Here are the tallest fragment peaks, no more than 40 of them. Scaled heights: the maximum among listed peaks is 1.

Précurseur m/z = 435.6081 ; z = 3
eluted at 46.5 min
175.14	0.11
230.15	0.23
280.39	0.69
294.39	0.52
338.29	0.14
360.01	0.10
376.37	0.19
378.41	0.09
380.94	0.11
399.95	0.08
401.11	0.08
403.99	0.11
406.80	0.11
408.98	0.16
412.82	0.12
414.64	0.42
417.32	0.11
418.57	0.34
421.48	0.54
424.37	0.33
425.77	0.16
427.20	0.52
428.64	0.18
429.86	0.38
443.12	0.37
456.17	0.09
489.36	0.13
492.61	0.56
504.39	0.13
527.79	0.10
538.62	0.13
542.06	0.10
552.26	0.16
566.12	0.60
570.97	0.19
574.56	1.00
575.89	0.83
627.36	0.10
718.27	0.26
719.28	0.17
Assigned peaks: 175.14 -> y1 +R | 421.48 -> y3 +VF | 718.27 -> y6 +PAE | 360.01 -> y6++ | 294.39 -> b1++ +[+229.1629]-K[+229.1629] | 378.41 -> b3++ +PA | 443.12 -> b4++ +E | 492.61 -> b5++ +V | 566.12 -> b6++ +F | 429.86 -> parent-H2O+++
Top candidate: [+229.1629]-K[+229.1629]PAEVFR
Probability correct: 0.90
Not ruled out: none
Mods: a TMT 6/10/11-plex tag on the N-terminus and a TMT 6/10/11-plex tag on K1; Chemical formula: C55[13C]8H103N13[15N]2O14; Monoisotopic mass: 1303.8018 Da; Error: +0.5 ppm; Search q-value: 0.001; Neutral mass: 1303.802 Da

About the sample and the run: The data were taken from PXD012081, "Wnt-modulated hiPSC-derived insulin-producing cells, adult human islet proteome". Sample from Homo sapiens. Sample details: run type: fraction series; material: hiPSC-derived pancreatic endocrine cells and adult pancreatic islets (mixed in TMT pool); extract: basic pH reversed-phase peptide fraction. Protease used: trypsin. Mass spectrometer: Orbitrap Fusion. Fragmentation method: CID. Low-resolution MS/MS; allow 0.5 m/z on fragment masses.